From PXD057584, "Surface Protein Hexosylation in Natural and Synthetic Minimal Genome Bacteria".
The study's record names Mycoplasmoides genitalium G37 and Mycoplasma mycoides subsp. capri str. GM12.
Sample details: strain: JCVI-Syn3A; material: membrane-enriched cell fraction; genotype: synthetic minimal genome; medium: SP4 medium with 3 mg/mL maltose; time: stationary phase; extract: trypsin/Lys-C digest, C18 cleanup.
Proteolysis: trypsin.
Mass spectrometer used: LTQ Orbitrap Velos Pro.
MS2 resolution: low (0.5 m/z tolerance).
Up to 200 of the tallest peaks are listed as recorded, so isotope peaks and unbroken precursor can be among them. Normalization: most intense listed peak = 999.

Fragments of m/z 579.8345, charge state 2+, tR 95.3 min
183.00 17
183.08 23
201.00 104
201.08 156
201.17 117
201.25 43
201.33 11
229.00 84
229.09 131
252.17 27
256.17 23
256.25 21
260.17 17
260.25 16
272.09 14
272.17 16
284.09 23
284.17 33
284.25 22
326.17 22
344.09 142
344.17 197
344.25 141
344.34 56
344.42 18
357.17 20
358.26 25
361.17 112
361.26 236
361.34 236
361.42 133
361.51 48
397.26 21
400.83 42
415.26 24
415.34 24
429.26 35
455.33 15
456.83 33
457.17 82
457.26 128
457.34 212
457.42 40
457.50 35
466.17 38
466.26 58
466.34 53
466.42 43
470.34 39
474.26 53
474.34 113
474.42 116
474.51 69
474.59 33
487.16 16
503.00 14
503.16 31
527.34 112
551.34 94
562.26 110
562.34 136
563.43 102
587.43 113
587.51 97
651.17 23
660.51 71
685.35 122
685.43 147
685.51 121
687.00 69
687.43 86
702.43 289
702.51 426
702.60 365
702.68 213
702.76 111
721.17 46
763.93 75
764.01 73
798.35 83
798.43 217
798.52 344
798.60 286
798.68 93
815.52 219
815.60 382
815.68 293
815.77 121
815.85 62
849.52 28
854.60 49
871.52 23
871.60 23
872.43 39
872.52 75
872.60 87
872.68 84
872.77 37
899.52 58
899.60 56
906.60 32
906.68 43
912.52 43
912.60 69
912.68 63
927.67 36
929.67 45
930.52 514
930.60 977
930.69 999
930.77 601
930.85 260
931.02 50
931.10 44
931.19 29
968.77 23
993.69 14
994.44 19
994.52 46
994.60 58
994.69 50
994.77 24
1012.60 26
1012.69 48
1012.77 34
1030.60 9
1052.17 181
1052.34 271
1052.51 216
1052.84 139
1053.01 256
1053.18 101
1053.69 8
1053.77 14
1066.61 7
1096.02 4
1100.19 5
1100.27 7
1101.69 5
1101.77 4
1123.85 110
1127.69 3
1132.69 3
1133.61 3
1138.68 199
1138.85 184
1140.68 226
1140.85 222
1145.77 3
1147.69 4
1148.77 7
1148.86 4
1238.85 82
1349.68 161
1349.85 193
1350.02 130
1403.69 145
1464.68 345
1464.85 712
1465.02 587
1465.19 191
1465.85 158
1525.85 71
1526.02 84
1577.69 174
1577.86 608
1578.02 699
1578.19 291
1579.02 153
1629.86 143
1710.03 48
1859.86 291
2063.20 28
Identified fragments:
- y2 +LK, 260.25
- y3 +T, 361.34
- y4 +I, 474.42
- y5 +L, 587.43
- y6 +D, 702.51
- y7 +L, 815.60
- y8 +D, 930.69
- b2 +DL, 229.09
- b3 +D, 344.17
- b4 +L, 457.34
- b6 +DL, 685.43
- b7 +I, 798.52
- b8 +T, 899.52
- b9 +L, 1012.69
- y8-H2O, 912.60
- b3-H2O, 326.17
- b9-H2O, 994.60
- a2, 201.08
- a4, 429.26
- a8, 871.52
Best hit: DLDLDLITLK (90%)
Modifications: none
Monoisotopic mass: 1157.6544 Da
Mass error: +0.1 ppm
Explained intensity: 18%
Protein: Arginine--tRNA ligase (argS, Q6MT14)
Position in protein: 418-427
Measured neutral mass: 1157.654 Da
Residues the ladder does not order: D1-L2